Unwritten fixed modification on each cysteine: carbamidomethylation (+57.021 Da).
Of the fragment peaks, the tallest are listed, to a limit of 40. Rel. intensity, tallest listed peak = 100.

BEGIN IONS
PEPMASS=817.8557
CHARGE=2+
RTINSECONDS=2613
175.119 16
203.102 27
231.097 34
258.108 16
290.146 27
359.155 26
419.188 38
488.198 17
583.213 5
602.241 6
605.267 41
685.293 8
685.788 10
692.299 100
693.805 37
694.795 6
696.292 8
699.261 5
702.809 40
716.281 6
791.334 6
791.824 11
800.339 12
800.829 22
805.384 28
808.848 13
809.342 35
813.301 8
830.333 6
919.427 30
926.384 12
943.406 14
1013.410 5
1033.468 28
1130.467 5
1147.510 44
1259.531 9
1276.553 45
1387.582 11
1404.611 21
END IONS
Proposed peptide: TEQENNNLSWEDR (confidence 99%)
Molecular formula: C66H99N21O28
Calculated mass: 1633.6968 Da
Error: +0.0 ppm
Explained intensity: 89%
Bond coverage: 11 of 12
Protein match: Pre-mRNA-splicing factor cwf22 (cwf22, Q9P6R9)
Residues: 36-48
Measured neutral mass: 1633.697 Da
Interpreted peaks:
175.119: y1
290.146: y2
419.188: y3
605.267: y4
692.299: y5
805.384: y6
919.427: y7
1033.468: y8
1147.510: y9
1276.553: y10
1404.611: y11
702.809: y11^2
231.097: b2
359.155: b3
488.198: b4
602.241: b5
716.281: b6
830.333: b7
943.406: b8
1259.531: y10-NH3
1387.582: y11-NH3
693.805: y11-H2O^2
699.261: b6-NH3
813.301: b7-NH3
926.384: b8-NH3
1013.410: b9-NH3
203.102: a2
808.848: precursor-H2O^2
809.342: precursor-NH3^2
258.108: int EQ

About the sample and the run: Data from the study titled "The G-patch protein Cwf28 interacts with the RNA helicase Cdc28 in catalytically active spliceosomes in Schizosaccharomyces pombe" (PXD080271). Sample from Schizosaccharomyces pombe. The digestion used trypsin. The spectra come from LTQ Orbitrap Elite, and fragmentation was by HCD.